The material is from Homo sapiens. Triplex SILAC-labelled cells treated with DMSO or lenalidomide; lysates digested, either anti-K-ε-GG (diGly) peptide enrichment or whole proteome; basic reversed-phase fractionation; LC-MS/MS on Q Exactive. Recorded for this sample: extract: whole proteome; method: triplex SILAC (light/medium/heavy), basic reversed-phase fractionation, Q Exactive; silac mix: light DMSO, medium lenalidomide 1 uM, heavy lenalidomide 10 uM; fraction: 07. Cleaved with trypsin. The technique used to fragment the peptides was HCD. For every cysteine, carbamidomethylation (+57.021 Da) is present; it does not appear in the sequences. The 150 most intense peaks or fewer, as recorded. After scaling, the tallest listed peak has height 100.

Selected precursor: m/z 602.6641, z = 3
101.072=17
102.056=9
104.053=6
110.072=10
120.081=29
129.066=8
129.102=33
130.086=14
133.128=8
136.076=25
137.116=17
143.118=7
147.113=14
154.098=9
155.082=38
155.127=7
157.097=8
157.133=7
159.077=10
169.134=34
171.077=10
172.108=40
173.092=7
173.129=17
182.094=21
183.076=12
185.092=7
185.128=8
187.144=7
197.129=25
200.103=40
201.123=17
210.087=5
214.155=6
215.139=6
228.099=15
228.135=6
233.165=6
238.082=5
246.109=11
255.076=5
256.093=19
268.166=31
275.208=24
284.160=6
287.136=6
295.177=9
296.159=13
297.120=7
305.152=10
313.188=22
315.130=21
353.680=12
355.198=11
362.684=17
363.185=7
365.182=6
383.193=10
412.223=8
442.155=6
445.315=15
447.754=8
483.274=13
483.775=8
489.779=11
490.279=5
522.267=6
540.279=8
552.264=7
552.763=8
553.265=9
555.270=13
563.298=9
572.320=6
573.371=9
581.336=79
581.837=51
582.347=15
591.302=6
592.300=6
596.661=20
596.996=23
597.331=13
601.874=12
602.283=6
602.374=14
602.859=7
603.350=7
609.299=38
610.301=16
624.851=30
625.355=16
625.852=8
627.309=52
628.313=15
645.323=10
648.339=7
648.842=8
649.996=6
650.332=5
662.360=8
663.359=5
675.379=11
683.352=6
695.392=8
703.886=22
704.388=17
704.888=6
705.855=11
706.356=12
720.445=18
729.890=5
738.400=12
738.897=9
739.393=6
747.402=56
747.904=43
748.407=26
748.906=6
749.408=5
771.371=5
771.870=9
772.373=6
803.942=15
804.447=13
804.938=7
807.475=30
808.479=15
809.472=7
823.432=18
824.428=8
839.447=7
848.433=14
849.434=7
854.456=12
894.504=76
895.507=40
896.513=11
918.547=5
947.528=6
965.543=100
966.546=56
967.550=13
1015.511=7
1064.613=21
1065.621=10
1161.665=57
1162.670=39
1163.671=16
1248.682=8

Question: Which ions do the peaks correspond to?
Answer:
- 147.113: y1
- 275.208: y2
- 445.315: y4
- 573.371: y5
- 720.445: y6
- 807.475: y7
- 894.504: y8
- 447.754: y8 2+
- 965.543: y9
- 483.274: y9 2+
- 1064.613: y10
- 1161.665: y11
- 581.336: y11 2+
- 1248.682: y12
- 624.851: y12 2+
- 675.379: y13 2+
- 703.886: y14 2+
- 747.402: y15 2+
- 803.942: y16 2+
- 200.103: b2
- 313.188: b3
- 645.323: b7
- 129.102: y1-H2O
- 130.086: y1-NH3
- 947.528: y9-H2O
- 738.400: y15-H2O 2+
- 182.094: b2-H2O
- 183.076: b2-NH3
- 295.177: b3-H2O
- 296.159: b3-NH3
- 383.193: b4-NH3
- 540.279: b6-H2O
- 627.309: b7-H2O
- 823.432: b9-H2O
- 101.072: a1
- 172.108: a2
- 596.661: precursor-H2O 3+
- 157.097: int SP-CO
- 157.133: int AI-CO
- 159.077: int GT
- 169.134: int PV-CO
- 173.129: int IS-CO
- 185.092: int SP
- 185.128: int AI
- 197.129: int PV
- 201.123: int IS
- 228.099: int SGT-H2O
- 246.109: int SGT
- 268.166: int PVA
- 284.160: int SPV
- 355.198: int SPVA
- 120.081: imm(F)
- 483.775: y9 2+ M+1
- 581.837: y11 2+ M+1
- 596.996: precursor-H2O 3+ M+1
- 597.331: precursor-H2O 3+ M+2
- 625.355: y12 2+ M+1
- 625.852: y12 2+ M+2
- 628.313: b7-H2O M+1
- 704.388: y14 2+ M+1
- 704.888: y14 2+ M+2
- 738.897: y15-H2O 2+ M+1
- 739.393: y15-H2O 2+ M+2
- 747.904: y15 2+ M+1
- 748.407: y15 2+ M+2
- 748.906: y15 2+ M+3
- 804.447: y16 2+ M+1
- 808.479: y7 M+1
- 895.507: y8 M+1
- 896.513: y8 M+2
- 966.546: y9 M+1
- 967.550: y9 M+2
- 1065.621: y10 M+1
- 1162.670: y11 M+1
- 1163.671: y11 M+2

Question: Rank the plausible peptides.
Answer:
1. QAISGTSPVASSFQGIKK | near certain, 99%

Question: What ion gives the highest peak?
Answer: What appears at m/z 965.543 is y9, namely the last 9 residues (ASSFQGIKK), charge 1+.

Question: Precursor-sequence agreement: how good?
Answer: By calculation the m/z is 602.6634, which means an error of +1.2 ppm.